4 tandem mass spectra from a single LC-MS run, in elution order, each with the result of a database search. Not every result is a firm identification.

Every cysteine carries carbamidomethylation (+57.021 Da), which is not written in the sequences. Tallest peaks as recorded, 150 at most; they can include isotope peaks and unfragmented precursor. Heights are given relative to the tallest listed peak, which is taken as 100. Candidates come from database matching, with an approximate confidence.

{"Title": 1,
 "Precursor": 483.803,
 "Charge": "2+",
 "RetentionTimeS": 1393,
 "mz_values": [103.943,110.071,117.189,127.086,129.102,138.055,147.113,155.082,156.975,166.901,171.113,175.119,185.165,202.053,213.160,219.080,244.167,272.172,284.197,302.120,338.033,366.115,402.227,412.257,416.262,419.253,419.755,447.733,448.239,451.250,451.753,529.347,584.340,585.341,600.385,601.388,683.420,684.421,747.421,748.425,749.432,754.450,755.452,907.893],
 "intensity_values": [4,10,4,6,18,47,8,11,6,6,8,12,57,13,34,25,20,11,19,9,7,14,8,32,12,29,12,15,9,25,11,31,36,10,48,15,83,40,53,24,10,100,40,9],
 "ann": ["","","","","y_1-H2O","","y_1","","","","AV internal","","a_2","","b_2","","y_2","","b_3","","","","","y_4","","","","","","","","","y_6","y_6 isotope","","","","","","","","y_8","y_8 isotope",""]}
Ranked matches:
#1 VLAVTAPAPK: 0.99

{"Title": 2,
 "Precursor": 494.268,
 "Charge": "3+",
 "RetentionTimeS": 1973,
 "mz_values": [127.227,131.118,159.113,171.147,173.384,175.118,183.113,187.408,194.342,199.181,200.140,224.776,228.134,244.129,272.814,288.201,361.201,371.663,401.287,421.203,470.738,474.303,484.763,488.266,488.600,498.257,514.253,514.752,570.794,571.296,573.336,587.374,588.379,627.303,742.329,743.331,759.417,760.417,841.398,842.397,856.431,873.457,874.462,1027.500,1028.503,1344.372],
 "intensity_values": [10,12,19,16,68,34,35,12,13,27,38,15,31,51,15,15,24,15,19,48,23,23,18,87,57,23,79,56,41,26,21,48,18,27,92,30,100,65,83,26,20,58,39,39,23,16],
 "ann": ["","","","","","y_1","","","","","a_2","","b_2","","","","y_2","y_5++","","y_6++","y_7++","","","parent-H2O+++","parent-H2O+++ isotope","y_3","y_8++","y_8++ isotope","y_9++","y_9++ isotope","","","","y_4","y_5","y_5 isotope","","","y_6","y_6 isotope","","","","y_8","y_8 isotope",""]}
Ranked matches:
#1 QVLLSVVDQ(deam)HWR: 0.99

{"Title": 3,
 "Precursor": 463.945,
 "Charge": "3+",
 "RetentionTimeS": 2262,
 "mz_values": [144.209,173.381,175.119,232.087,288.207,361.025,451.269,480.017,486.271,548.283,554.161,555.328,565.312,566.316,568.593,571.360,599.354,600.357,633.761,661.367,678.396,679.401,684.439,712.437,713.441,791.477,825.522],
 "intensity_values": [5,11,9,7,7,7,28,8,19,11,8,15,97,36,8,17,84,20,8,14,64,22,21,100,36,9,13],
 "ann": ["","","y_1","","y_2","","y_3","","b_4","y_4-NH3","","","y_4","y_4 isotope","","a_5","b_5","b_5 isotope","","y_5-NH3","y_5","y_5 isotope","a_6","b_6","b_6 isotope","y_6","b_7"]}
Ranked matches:
#1 LRDTLLLNYLR: 0.99

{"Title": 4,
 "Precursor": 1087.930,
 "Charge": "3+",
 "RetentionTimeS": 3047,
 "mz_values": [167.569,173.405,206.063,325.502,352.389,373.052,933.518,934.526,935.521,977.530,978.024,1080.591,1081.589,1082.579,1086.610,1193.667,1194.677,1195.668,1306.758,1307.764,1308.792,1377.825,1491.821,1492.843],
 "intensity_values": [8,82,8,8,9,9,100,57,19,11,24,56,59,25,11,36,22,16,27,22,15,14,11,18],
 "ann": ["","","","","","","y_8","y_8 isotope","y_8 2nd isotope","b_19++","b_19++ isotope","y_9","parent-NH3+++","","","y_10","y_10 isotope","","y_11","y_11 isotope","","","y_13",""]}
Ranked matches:
#1 TLGKEPVIVNDEAGFVVNALLFPYLNTAVR via the M+2 peak: 0.55
#2 other: 0.45

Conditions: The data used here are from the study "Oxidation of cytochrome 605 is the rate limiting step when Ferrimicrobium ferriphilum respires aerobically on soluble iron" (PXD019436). Organism(s): Ferrimicrobium acidiphilum DSM 19497. For digestion, trypsin was used. The peptide ions were fragmented by HCD; the mass spectrometer was Orbitrap Fusion.